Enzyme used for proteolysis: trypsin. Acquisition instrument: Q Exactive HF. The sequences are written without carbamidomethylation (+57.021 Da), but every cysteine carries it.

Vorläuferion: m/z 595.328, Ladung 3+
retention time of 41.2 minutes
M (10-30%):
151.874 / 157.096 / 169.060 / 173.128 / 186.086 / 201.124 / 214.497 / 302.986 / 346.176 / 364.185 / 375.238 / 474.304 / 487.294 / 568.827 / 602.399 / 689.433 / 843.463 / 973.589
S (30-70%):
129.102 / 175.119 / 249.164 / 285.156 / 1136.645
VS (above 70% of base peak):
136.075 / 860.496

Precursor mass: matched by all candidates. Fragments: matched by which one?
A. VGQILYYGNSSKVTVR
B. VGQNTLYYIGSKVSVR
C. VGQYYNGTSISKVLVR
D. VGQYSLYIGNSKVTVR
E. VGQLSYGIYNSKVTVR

Answer: D
Ion matches (b and y): 7 for A, 3 for B, 3 for C, 12 for D and 9 for E.

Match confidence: 99%
Peak assignments:
ion	m/z
a2	129.102
immonium Y	136.075
b2	157.096
internal-SL-CO	173.128
y1	175.119
internal-GQ	186.086
internal-SL	201.124
b3	285.156
internal-YSL-H2O	346.176
internal-YSL	364.185
y3	375.238
y4	474.304
y9 2+	487.294
y10 2+	568.827
y5	602.399
y6	689.433
y8-NH3	843.463
y8	860.496
y9	973.589
y10	1136.645